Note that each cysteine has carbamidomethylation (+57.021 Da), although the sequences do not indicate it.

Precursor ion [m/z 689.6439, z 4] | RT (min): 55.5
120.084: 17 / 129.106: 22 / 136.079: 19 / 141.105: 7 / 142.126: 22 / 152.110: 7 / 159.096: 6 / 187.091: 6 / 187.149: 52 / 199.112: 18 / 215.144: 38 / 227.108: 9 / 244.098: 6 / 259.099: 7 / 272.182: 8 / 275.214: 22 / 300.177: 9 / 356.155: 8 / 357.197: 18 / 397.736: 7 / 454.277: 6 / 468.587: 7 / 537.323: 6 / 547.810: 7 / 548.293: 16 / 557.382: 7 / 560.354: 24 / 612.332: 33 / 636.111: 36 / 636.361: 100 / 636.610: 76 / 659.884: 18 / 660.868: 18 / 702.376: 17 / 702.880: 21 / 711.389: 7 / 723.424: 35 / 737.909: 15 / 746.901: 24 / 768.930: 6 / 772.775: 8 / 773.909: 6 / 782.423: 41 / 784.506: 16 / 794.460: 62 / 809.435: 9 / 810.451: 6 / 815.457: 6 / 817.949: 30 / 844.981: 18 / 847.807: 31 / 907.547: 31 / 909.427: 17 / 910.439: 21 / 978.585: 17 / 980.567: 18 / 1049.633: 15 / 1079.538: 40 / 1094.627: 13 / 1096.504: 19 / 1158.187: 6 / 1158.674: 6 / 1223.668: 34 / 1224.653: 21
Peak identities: 636.111: y24 4+ | 636.361: y24 4+ 13C | 636.610: y24 4+ 13C2 | 659.884: y13 2+ | 844.981: b16-H2O 2+ | 847.807: y24 3+
Peptide matches: {"TITGLNVLRIINEPTAAAIAYGLDKK": 0.60}
Observed mass: 2754.546 Da

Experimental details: Sample from Homo sapiens. Spectra were acquired by HCD fragmentation.